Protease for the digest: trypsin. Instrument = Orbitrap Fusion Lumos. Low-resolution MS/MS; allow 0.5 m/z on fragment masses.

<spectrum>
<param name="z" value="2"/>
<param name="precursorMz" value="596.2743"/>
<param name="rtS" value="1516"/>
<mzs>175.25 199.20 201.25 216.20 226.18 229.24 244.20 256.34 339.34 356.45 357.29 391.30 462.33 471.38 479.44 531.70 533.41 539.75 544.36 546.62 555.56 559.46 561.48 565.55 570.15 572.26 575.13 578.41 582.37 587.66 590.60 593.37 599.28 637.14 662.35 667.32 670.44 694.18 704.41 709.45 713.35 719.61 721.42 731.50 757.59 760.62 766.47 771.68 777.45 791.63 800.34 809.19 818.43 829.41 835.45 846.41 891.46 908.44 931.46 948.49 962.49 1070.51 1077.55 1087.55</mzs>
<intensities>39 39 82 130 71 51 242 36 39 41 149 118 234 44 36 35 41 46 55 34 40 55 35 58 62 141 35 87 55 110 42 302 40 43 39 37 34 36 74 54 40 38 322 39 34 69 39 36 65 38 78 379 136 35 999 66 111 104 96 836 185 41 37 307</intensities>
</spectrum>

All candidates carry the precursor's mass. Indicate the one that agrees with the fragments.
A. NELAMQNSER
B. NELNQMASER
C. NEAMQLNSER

Option B. A count of matched b and y ions gives 9 for A, 13 for B and 6 for C.

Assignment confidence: very high, 99%
Peak labels: y1 at 175.25 | a2 at 216.20 | b2-H2O at 226.18 | b2 at 244.20 | b3-H2O at 339.34 | b3 at 357.29 | y3 at 391.30 | y4 at 462.33 | b4 at 471.38 | b5-NH3 at 582.37 | precursor-H2O^2 at 587.66 | y5 at 593.37 | b5 at 599.28 | y6-NH3 at 704.41 | b6-NH3 at 713.35 | y6 at 721.42 | y7-NH3 at 818.43 | y7 at 835.45 | y8-NH3 at 931.46 | y8 at 948.49 | y9 at 1077.55